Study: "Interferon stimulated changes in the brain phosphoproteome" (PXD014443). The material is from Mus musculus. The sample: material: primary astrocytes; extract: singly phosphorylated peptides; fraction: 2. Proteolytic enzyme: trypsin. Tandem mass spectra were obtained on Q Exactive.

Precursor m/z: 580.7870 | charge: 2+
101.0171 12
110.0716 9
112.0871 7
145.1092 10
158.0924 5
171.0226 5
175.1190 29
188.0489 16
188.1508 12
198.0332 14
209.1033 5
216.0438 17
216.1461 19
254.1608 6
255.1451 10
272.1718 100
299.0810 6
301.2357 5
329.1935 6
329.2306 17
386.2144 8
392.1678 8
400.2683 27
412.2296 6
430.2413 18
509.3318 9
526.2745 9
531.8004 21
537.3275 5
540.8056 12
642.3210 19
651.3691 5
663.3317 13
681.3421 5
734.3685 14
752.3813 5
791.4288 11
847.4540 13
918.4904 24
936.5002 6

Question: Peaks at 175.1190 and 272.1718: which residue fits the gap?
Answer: Subtraction gives 97.0528, which matches the residue mass of proline (P) (97.0528).

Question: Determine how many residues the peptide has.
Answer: Residue count: 9.

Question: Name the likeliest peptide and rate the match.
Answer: [+144.1021]-ALAHNGT[+79.9663]PR
ID confidence: firm, 99%
Other candidates: nothing close

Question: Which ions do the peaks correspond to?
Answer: imm H at 110.07, imm R-NH3 at 112.09, cleaved tag at 145.11, y(1)-NH3 at 158.09, y(1) at 175.12, a(1) at 188.15, AH internal at 209.10, b(1) at 216.15, y(2)-H2O at 254.16, y(2)-NH3 at 255.15, y(2) at 272.17, a(2) at 301.24, b(2) at 329.23, b(3) at 400.27, y(4)-H3PO4 at 412.23, a(4) at 509.33, y(5)-H3PO4 at 526.27, p-H3PO4++ at 531.80, b(4) at 537.33, b(5) at 651.37, y(6)-H3PO4 at 663.33, y(7)-H3PO4 at 734.37, b(7)-H3PO4 at 791.43, y(8)-H3PO4 at 847.45

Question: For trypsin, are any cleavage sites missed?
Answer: There are none.

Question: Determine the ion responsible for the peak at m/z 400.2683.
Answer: The identity of the m/z 400.2683 peak is b(3): the first 3 residues (ALA), charge 1+.

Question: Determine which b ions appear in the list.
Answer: b1, b2, b3, b4 and b5.